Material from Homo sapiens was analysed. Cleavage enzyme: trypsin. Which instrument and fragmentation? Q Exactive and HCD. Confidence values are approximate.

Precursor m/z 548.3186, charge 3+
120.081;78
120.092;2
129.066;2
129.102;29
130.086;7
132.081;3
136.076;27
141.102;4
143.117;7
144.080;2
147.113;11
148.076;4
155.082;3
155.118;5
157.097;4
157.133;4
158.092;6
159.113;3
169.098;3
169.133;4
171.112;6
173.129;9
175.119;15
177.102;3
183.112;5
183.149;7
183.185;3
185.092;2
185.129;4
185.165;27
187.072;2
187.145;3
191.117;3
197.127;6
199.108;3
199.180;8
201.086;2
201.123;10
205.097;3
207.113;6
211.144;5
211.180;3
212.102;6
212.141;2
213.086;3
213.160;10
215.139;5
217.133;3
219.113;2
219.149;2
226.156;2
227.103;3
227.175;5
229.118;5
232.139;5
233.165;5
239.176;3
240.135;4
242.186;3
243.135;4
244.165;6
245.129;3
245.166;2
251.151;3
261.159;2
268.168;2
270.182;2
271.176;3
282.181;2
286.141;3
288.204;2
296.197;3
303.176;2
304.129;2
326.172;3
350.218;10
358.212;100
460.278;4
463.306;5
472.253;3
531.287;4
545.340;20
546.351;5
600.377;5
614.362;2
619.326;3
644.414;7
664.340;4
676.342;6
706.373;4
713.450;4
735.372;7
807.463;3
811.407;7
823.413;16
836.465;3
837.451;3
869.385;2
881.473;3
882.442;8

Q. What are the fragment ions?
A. {"y1 +R": 175.119, "y2 +L": 288.204, "y5 +GSI": 545.340, "y6 +V": 644.414, "y7 +Y": 807.463, "b2 +VL": 213.160, "b3 +H": 350.218, "b4 +I": 463.306, "b7 +PEF": 836.465, "y1-NH3": 158.092, "y2-NH3": 271.176, "a2": 185.165, "F immonium": 120.081, "Y immonium": 136.076}

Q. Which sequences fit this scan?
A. VLHIPEFYVGSILR - 99%